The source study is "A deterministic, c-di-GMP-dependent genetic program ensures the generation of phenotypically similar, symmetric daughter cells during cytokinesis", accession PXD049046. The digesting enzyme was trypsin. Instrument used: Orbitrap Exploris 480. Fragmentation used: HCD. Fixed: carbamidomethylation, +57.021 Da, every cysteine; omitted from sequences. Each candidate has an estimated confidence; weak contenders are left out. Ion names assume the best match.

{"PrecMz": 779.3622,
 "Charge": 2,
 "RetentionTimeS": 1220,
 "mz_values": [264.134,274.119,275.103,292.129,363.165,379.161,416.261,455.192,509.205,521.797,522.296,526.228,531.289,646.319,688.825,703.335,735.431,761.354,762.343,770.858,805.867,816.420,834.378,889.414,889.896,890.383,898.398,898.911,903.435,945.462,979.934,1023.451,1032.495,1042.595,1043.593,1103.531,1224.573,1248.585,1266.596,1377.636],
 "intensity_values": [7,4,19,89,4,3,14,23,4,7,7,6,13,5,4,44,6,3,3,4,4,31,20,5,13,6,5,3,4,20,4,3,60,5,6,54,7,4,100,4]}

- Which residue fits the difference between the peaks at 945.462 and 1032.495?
  The gap amounts to 87.033; the matching residue is serine (S) at residue mass 87.032.

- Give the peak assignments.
  a2	264.134
b2-H2O	274.119
b2-NH3	275.103
b2	292.129
internal QYA	363.165
y3	416.261
b3	455.192
b4-NH3	509.205
b4	526.228
y4	531.289
y5	646.319
y12-H2O^2	688.825
y6	703.335
y7	816.420
y8	945.462
y9	1032.495
y10	1103.531
y11-H2O	1248.585
y11	1266.596
y12-NH3	1377.636

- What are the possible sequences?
  1) YQYASELGDDLQR: 99%

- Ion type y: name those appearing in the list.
  y3, y4, y5, y6, y7, y8, y9, y10 and y11.